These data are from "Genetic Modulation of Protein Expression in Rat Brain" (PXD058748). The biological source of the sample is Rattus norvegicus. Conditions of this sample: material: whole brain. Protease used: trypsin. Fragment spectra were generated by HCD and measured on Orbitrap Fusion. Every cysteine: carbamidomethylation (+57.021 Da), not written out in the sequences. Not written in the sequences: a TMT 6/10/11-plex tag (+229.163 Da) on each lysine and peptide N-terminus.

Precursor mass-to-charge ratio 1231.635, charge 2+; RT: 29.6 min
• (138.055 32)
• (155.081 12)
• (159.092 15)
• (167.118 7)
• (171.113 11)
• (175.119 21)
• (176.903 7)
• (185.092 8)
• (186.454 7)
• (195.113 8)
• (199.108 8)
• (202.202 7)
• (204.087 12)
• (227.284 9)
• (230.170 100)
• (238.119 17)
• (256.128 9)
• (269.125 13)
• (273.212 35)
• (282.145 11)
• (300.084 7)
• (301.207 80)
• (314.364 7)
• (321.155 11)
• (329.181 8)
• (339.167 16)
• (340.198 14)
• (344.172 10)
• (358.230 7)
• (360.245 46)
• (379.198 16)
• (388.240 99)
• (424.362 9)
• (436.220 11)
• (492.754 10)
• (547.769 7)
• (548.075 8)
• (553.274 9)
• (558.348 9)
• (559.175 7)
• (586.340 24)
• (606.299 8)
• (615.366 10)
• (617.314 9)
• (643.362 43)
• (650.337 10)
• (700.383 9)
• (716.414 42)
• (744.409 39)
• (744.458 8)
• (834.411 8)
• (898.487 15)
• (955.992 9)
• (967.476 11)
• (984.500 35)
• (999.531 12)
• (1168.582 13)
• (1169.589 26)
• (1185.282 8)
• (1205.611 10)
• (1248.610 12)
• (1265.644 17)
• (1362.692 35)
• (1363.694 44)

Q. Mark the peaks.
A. y1 175.119, y6 617.314, y11 984.500, y13 1168.582, y14 1265.644, y15 1362.692, b1 301.207, b2 388.240, b4 586.340, b5 643.362, b6 744.409, b8 898.487, b9 999.531, y2-NH3 344.172, y11-NH3 967.476, y14-NH3 1248.610, a1 273.212, a2 360.245, a4 558.348, a5 615.366, a6 716.414, int PG 155.081, int PP-CO 167.118, int PT-CO 171.113, int SP 185.092, int PP 195.113, int PT 199.108, int PTG-H2O 238.119, int PTG 256.128, int PGGG 269.125, int PPS 282.145, int PSPG 339.167, int PPPS 379.198, int PPSPG 436.220, imm. W 159.092, intact tag 230.170, y15 M+1 1363.694

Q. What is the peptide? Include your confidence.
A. ASPTGTPGTTPPPSPGGGVGGAAWR
Match probability: 99%

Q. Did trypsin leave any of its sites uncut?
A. None were missed.